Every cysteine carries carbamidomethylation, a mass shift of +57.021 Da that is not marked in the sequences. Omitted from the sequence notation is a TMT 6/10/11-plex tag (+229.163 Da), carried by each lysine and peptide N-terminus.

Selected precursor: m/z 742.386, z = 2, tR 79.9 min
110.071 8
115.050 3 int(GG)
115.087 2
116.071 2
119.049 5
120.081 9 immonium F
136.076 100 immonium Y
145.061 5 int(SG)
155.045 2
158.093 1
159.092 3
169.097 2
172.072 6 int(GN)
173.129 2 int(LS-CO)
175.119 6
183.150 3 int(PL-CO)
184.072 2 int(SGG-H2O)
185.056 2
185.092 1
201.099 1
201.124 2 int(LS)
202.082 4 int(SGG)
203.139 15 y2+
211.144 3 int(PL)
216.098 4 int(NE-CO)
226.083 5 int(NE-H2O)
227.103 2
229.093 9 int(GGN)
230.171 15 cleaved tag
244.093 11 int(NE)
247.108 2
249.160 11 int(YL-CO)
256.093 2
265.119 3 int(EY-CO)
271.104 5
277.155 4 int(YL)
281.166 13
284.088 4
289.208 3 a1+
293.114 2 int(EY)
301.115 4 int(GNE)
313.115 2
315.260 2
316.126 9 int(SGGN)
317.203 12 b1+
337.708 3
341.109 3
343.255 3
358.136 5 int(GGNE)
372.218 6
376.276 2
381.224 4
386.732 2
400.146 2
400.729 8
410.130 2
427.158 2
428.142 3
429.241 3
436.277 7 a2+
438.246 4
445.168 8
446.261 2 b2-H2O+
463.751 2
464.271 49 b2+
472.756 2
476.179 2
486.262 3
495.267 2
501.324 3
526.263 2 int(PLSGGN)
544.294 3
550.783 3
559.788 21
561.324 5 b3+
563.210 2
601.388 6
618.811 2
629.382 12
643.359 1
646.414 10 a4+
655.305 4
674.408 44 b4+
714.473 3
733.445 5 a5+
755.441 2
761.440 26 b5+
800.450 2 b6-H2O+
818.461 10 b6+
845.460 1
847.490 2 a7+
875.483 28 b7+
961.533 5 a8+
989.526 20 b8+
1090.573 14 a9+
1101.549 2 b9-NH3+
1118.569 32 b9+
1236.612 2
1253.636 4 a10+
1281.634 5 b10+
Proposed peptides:
1. SFPLSGGNEYLA, confident, 99%
Modifications: only the fixed ones
Elemental formula: C65[13C]4H103N14[15N]O21
Share of listed intensity explained: 73%
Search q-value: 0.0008
Protein: Bicarbonate transport ATP-binding protein CmpC (cmpC, Q55107)
Residues: 13-24
Species: Synechococcus elongatus
Precursor neutral mass: 1482.757 Da
Peptide ends: one end was not made by the enzyme

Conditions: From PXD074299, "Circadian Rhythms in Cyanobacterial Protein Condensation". The origin of the sample is Synechococcus elongatus PCC 7942 = FACHB-805. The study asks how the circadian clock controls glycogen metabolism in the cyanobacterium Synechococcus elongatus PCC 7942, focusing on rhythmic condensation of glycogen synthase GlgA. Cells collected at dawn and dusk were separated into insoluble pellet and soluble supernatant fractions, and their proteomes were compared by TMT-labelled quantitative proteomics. The proteins were cleaved with trypsin. The spectra come from Orbitrap Fusion Lumos, and fragmentation was by HCD.